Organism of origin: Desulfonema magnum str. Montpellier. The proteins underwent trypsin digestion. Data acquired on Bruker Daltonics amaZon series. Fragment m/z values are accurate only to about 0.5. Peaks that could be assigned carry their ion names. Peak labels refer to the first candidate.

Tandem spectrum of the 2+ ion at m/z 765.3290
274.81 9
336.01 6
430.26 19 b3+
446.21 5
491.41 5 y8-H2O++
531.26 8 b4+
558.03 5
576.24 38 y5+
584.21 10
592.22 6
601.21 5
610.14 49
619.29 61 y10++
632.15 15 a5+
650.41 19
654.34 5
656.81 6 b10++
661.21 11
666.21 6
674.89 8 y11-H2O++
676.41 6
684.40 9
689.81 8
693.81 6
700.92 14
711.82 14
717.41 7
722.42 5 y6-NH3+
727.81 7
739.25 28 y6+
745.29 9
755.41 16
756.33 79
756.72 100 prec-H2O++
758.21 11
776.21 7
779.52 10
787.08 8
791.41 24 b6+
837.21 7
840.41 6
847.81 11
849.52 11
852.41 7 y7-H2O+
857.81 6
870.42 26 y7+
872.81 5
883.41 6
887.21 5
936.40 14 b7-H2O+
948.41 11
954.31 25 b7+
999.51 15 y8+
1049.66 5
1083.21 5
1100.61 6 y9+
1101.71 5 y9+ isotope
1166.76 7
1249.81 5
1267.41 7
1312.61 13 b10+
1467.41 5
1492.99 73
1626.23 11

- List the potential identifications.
  YEHTEMYPNFAK, probability 0.99